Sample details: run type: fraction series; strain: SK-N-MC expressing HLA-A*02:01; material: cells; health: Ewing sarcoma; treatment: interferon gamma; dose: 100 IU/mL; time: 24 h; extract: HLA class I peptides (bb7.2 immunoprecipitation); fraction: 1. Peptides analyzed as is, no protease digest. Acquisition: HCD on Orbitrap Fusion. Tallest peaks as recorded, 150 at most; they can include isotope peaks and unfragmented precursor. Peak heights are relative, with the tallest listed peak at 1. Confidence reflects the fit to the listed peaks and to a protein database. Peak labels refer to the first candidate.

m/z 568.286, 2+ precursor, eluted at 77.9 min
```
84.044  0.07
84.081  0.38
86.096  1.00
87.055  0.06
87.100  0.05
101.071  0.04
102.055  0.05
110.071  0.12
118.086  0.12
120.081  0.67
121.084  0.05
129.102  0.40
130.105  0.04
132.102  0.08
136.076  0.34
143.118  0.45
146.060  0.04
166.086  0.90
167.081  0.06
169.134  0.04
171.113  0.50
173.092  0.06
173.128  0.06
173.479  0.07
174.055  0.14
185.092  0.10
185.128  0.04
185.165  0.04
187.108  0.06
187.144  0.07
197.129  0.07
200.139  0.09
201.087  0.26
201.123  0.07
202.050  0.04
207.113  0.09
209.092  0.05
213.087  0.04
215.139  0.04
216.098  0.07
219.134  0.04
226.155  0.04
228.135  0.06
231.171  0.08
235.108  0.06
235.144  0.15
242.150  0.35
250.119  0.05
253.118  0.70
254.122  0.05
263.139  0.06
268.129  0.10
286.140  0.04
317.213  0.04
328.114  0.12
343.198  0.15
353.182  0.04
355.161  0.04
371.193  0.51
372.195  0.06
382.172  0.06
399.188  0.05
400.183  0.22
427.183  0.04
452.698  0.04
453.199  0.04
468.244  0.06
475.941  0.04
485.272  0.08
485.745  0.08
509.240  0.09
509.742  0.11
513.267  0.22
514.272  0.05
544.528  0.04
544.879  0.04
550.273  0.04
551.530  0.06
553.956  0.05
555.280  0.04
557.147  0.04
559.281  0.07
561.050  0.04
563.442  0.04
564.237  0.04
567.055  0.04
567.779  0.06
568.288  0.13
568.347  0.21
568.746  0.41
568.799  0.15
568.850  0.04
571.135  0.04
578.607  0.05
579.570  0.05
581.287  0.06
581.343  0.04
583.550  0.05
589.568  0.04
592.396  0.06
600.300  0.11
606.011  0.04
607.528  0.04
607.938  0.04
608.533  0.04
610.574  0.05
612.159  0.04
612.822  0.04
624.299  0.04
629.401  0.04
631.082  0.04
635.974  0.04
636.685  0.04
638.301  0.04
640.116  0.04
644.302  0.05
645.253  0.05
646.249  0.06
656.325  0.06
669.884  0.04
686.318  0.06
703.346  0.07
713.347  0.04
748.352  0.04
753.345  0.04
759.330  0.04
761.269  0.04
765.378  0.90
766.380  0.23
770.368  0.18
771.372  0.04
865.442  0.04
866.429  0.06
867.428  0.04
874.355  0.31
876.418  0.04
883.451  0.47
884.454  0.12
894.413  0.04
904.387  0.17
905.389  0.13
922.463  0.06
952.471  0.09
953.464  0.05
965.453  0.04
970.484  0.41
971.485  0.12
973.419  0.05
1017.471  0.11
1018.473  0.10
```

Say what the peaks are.
166.086 is y1, 253.118 is y2, 581.287 is y5, 765.378 is y7, 894.413 is y8, 965.453 is y9, 171.113 is b2, 242.150 is b3, 371.193 is b4, 468.244 is b5, 555.280 is b6, 656.325 is b7, 770.368 is b8, 883.451 is b9, 970.484 is b10, 235.108 is y2-H2O, 748.352 is y7-NH3, 876.418 is y8-H2O, 353.182 is b4-H2O, 753.345 is b8-NH3, 865.442 is b9-H2O, 866.429 is b9-NH3, 952.471 is b10-H2O, 143.118 is a2, 343.198 is a4, 559.281 is prec-H2O(2+), 568.288 is prec(2+), 167.081 is int(PS-H2O), 173.092 is int(AE-CO), 173.128 is int(IS-CO), 185.092 is int(PS), 185.128 is int(LA), 200.139 is int(NI-CO), 201.087 is int(AE), 201.123 is int(IS), 216.098 is int(TN), 228.135 is int(NI), 268.129 is int(PST-H2O), 286.140 is int(PST), 400.183 is int(PSTN), 513.267 is int(PSTNI), 600.300 is int(PSTNIS), 84.044 is E-H2O immonium, 86.096 is L/I immonium, 87.055 is N immonium, 102.055 is E immonium, 120.081 is F immonium, 87.100 is L/I immonium+i, 121.084 is F immonium+i, 254.122 is y2+i, 372.195 is b4+i, 514.272 is int(PSTNI)+i, 766.380 is y7+i, 771.372 is b8+i, 867.428 is b9-NH3+i, 884.454 is b9+i, 971.485 is b10+i

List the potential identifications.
{"GLAEPSTNISF": 0.99}